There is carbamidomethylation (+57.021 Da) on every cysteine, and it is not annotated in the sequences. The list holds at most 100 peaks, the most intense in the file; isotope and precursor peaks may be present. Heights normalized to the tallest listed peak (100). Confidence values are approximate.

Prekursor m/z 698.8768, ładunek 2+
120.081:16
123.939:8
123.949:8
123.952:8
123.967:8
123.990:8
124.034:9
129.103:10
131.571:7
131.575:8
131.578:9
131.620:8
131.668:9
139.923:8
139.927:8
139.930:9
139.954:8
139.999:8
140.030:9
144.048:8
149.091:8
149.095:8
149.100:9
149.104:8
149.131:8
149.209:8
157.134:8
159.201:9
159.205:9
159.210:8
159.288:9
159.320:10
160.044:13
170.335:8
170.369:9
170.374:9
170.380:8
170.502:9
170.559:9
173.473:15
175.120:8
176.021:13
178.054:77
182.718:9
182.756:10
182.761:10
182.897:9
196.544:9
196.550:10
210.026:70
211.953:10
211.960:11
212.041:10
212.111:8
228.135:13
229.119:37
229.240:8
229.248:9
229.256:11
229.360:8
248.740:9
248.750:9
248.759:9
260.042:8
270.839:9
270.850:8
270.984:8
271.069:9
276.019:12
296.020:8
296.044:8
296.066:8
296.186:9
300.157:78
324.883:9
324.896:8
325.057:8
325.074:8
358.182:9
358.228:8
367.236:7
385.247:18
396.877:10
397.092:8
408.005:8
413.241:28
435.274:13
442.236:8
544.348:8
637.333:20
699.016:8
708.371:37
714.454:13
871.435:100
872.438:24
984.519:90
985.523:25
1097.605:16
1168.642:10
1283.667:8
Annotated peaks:
| m/z | ion |
|---|---|
| 175.12 | y(1) +R |
| 435.27 | y(3) +FL |
| 637.33 | y(5) +SD |
| 708.37 | y(6) +A |
| 871.44 | y(7) +Y |
| 984.52 | y(8) +I |
| 1097.61 | y(9) +I |
| 1168.64 | y(10) +A |
| 1283.67 | y(11) +D |
| 229.12 | b(2) +ID |
| 300.16 | b(3) +A |
| 413.24 | b(4) +I |
| 385.25 | a(4) |
| 120.08 | immonium F |
| 872.44 | y(7) 13C |
| 985.52 | y(8) 13C |
Proposed peptides:
  IDAIIYASDFLR, probability 0.99
Mods: none
Chemical formula: C65H101N15O19
Matched intensity: 38%
Bonds covered: 9 of 11
Protein match: 3-oxoacyl-(Acyl-carrier-protein) synthase, KASII (KsCSTR_20960, A0A6G7GPN6)
Location: 168-179
Protein's organism: Kuenenia stuttgartiensis
Observed mass: 1395.739 Da
Cleavage: one end was not made by the enzyme
Order not shown by the fragments: S8-D9, F10-L11

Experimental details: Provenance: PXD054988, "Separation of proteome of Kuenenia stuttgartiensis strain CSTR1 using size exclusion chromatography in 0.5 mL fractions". The sample was obtained from Candidatus Kuenenia stuttgartensis. The sample: run type: fraction series; strain: CSTR1; material: cell extract; extract: size exclusion fraction F18 (0.5 mL); fraction: F18. Protein digestion was performed with trypsin. The fragmentation method was HCD, and the measurements were made on Orbitrap Fusion.